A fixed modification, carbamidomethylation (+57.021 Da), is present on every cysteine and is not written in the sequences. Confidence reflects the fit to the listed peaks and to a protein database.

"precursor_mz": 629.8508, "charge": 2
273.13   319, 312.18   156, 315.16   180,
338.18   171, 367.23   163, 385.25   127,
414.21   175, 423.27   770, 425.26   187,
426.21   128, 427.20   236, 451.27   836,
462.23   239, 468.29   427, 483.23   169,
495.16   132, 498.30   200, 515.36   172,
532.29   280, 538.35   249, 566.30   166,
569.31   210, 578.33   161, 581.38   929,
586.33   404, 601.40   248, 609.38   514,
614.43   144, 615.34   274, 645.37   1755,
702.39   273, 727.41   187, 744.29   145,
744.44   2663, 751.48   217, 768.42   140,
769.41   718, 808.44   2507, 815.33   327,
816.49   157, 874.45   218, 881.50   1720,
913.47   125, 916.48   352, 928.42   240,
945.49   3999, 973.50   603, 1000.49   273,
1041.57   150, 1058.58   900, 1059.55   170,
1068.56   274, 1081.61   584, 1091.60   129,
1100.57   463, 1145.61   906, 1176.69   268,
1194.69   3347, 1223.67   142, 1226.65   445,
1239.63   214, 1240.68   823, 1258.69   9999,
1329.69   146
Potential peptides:
#1 LSIHYLM[+15.9949]LPR (confident, 99%)
Formula: C58H95N15O14S; Precursor mass error: -2.6 ppm; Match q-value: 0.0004; Source protein: Isoleucine--tRNA ligase, cytoplasmic (Iars1, Q8BU30); Residues: 799-808; Organism: Mus musculus; Precursor neutral mass: 1257.687 Da; Cleavage: one end was not made by the enzyme
Annotation: 338.18 [int. SIH]; 385.25 [y3]; 414.21 [int. IHY]; 423.27 [a4]; 451.27 [b4]; 468.29 [y4-64]; 532.29 [y4]; 581.38 [y5-64]; 645.37 [y5]; 727.41 [b6]; 744.44 [y6-64]; 808.44 [y6]; 874.45 [b7]; 881.50 [y7-64]; 945.49 [y7]; 1058.58 [y8]; 1081.61 [y9-64]; 1145.61 [y9]; 1258.69 [p]

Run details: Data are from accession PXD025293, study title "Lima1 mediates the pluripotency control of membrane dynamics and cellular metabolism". The biological source of the sample is Mus musculus. The digest was prepared with trypsin. For these measurements the instrument was timsTOF Pro. Processing: isotope clusters collapsed and converted to charge 1; other peaks left as measured.